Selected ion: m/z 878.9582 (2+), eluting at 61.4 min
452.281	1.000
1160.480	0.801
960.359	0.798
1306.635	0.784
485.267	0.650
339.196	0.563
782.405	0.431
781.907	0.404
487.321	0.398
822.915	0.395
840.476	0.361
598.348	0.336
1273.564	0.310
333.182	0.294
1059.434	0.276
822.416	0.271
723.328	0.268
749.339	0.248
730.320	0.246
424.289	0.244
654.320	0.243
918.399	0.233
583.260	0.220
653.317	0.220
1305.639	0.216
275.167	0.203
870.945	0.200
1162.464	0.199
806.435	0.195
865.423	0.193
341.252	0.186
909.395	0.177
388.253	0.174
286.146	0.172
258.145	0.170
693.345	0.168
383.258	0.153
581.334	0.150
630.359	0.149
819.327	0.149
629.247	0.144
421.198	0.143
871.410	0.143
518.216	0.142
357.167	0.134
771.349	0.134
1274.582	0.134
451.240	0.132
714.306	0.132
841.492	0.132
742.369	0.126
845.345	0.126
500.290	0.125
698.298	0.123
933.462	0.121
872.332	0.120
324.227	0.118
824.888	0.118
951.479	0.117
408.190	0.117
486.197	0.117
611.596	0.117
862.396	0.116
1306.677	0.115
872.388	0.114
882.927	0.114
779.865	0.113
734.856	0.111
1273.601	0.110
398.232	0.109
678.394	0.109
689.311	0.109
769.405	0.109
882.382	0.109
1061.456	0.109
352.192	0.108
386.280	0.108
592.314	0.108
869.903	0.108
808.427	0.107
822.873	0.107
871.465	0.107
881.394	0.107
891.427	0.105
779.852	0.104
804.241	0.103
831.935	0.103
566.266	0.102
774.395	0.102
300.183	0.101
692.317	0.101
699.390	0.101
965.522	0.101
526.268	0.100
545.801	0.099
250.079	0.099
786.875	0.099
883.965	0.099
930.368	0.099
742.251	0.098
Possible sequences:
1. LPLQPQEYWDVIQK: 0.99
Modified residues: none
Formula: C83H125N19O23
Calculated monoisotopic mass: 1755.9196 Da
Matched intensity: 20%
Residues the ladder does not order: P2-L3, P5-E7, Y8-D10, Q13-K14
Peak annotations:
275.167 y2
388.253 y3
487.321 y4
951.479 y7
1305.639 y10
653.317 y10++
822.416 y13++
324.227 b3
452.281 b4
806.435 b7
258.145 y2-NH3
933.462 y7-H2O
424.289 a4
822.915 y13++ isotope
Looks chimeric with: TVVGQITVDMMYGGMR (2+, m/z 879.41): b5 485.267, y5 583.260, b6 598.348, y7 845.345, y8 960.359, y9 1059.434, y10 1160.480, y11 1273.564

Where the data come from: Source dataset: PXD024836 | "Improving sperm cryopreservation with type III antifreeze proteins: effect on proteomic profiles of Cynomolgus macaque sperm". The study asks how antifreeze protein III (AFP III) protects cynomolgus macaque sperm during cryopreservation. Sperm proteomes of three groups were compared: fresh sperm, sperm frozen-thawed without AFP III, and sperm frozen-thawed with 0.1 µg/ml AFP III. Conditions of this sample: organism: Macaca fascicularis; material: sperm. Proteins were digested with trypsin. The peptides were measured on timsTOF Pro.